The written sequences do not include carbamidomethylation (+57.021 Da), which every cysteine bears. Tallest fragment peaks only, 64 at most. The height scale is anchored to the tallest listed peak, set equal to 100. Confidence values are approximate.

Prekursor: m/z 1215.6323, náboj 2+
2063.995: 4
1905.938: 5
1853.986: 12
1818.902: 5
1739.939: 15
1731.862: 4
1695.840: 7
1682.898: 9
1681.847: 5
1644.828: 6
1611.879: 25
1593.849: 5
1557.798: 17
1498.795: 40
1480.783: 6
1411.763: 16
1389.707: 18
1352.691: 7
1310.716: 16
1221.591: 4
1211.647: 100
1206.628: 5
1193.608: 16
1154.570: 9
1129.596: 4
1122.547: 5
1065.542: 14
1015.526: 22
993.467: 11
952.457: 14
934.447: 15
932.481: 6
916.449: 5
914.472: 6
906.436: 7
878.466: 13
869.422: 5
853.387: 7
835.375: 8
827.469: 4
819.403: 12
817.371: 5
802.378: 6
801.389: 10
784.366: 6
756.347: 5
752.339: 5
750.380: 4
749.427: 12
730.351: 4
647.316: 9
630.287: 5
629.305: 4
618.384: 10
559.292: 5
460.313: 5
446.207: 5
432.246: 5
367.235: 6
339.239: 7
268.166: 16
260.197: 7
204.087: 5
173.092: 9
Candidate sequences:
#1 TAIGSFNGALSTVPVHEMGTTVIK (90%)
PTMs: none
Formula: C107H176N28O34S
Theoretical neutral mass: 2429.2624 Da
Error: -5.1 ppm
Matched intensity: 58%
Peak annotations: {"b2": 173.092, "y2": 260.197, "b3-H2O": 268.166, "y4": 460.313, "b6-H2O": 559.292, "y6": 618.384, "b8-H2O": 730.351, "y7": 749.427, "b9-H2O": 801.389, "b9-NH3": 802.378, "b9": 819.403, "y8": 878.466, "b10-H2O": 914.472, "b10": 932.481, "y9": 1015.526, "y22(2+)": 1129.596, "precursor-H2O(2+)": 1206.628, "y11": 1211.647, "y12": 1310.716, "y13": 1411.763, "y14-H2O": 1480.783, "y14": 1498.795, "y15": 1611.879, "b17": 1681.847, "y17": 1739.939, "y18": 1853.986}

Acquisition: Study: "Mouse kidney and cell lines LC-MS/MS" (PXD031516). The analysed material came from Mus musculus. Enzyme used for proteolysis: trypsin. The experiment used HCD for fragmentation.